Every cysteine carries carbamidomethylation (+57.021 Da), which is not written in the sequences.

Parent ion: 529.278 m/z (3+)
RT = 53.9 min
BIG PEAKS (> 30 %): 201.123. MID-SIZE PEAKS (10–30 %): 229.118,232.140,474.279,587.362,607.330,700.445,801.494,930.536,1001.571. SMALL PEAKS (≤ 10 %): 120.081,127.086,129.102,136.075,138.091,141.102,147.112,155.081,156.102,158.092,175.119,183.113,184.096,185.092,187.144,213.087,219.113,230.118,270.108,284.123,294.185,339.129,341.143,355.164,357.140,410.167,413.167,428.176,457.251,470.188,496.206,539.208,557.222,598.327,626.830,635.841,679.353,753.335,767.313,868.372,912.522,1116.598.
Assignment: DLSGPDAETLLK(gg)GR
Posterior probability: 0.99
Alternative assignments: none close
Modified residues: a diglycine remnant of ubiquitin on K12 | Chemical formula: C66H112N20O25 | Theoretical neutral mass: 1584.8107 Da | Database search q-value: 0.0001 | From protein: Tyrosine-protein phosphatase non-receptor type 6 (Ptpn6, P29351) | Species: Mus musculus | Order not shown by the fragments: D1-L2
Fragment annotation: int. GP-CO at 127.086, int. GP at 155.081, y1-NH3+ at 158.092, y1+ at 175.119, int. PD-CO at 185.092, a2+ at 201.123, int. PD at 213.087, b2+ at 229.118, y2+ at 232.140, int. GPD at 270.108, int. PDA at 284.123, y4++ at 294.185, int. GPDA at 341.143, b4-H2O+ at 355.164, int. SGPD at 357.140, int. PDAE at 413.167, y3-NH3+ at 457.251, y3+ at 474.279, y4+ at 587.362, y10-H2O++ at 598.327, y10++ at 607.330, y11-H2O++ at 626.830, y11++ at 635.841, y12++ at 679.353, y5+ at 700.445, b8-H2O+ at 767.313, y6+ at 801.494, b9-H2O+ at 868.372, y7-H2O+ at 912.522, y7+ at 930.536, y8+ at 1001.571, y9+ at 1116.598

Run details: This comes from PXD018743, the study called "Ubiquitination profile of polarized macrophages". Sample organism: Mus musculus. Conditions of this sample: material: macrophages; treatment: lipopolysaccharide; extract: K-ε-GG ubiquitin remnant peptide enrichment. The protease used was trypsin. MS/MS on Q Exactive, fragmentation by HCD.